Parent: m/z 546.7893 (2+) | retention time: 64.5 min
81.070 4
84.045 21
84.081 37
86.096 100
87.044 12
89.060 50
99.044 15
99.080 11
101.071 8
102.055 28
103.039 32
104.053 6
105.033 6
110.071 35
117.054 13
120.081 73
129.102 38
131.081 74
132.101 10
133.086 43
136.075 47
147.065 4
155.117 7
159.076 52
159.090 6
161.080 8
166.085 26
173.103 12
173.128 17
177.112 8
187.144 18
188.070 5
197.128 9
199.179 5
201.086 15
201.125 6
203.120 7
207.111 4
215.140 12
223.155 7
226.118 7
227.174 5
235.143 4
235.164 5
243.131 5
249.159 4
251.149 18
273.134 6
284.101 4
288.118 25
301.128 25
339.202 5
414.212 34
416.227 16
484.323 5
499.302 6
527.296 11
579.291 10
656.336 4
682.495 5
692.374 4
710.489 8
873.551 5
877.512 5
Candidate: SAEIIYHLF
Conf.: 0.99
Close rivals: none
Elemental formula: C53H77N11O14 | Share of listed intensity explained: 57% | Bond coverage: 6 of 8 | Protein match: Eukaryotic translation initiation factor 5B (EIF5B, O60841) | Protein positions: 1058-1066 | Protein's organism: Homo sapiens | Observed mass: 1091.564 Da | Residues whose order the peaks leave open: S1-A2, H7-L8
Marked peaks: 166.085 [y1]; 416.227 [y3]; 579.291 [y4]; 692.374 [y5]; 159.076 [b2]; 288.118 [b3]; 131.081 [a2]; 199.179 [int II-CO]; 201.086 [int AE]; 223.155 [int HL-CO]; 227.174 [int II]; 243.131 [int EI]; 251.149 [int HL]; 273.134 [int YH-CO]; 301.128 [int YH]; 414.212 [int IYH]; 527.296 [int IIYH]; 84.045 [Imm-E-H2O]; 86.096 [Imm-L/I]; 102.055 [Imm-E]; 110.071 [Imm-H]; 120.081 [Imm-F]; 136.075 [Imm-Y]
Another precursor seems to contribute: TLLRLLYEA (2+, m/z 546.33): 215.140 [b2]; 484.323 [b4]; 710.489 [b6]; 873.551 [b7]; 877.512 [y7]

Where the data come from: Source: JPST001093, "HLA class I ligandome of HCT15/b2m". Species of origin: Homo sapiens. Protease treatment was omitted before the peptides were measured. The instrument used was Q Exactive.